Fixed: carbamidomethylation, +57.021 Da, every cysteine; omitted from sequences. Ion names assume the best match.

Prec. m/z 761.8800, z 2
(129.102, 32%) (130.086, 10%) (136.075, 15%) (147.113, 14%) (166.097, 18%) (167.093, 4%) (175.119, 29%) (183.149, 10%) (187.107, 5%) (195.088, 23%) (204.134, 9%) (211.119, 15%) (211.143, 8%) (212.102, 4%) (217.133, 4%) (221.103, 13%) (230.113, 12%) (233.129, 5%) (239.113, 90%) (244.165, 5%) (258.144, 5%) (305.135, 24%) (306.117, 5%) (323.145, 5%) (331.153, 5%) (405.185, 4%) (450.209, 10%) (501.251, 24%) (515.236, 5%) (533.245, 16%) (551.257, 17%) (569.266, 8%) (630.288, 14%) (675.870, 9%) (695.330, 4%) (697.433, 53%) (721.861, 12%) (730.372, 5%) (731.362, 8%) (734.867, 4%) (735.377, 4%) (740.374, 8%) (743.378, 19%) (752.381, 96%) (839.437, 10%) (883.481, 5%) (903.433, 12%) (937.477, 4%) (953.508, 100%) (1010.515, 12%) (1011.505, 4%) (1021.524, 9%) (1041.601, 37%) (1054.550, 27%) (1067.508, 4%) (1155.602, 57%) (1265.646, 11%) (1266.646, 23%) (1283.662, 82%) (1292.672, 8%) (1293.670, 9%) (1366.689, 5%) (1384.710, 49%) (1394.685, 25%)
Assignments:
y(1) +R	175.12
y(4) +EYY	630.29
y(5) +I	743.38
y(7) +PL	953.51
y(8) +T	1054.55
y(9) +T	1155.60
y(10) +Q	1283.66
y(11) +T	1384.71
b(2) +HT	239.11
b(5) +QTT	569.27
b(9)	1021.52
y(10)-18	1265.65
y(10)-17	1266.65
y(11)-18	1366.69
b(2)-18	221.10
b(4)-18	450.21
b(5)-18	551.26
a(2)	211.12
p-18^2	752.38
internal PL-28	183.15
internal PL	211.14
internal TQ-18	212.10
internal TQ	230.11
immonium Y	136.08
Interpretation: HTQTTPLIEYYR selected as M+1 (90%)
Chemical formula: C69H104N18O21; Theoretical neutral mass: 1520.7623 Da; Explained intensity: 61%; Source protein: Adenylate kinase 2, mitochondrial (AK2, P54819); Protein's organism: Homo sapiens; Observed mass: 1521.745 Da (M+1 peak)

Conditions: The sample analysed here came from Homo sapiens. Recorded for this sample: run type: fraction series; strain: HEK293; material: cells; dose: 250 µg peptide; fraction: 05. Precursors were fragmented using HCD.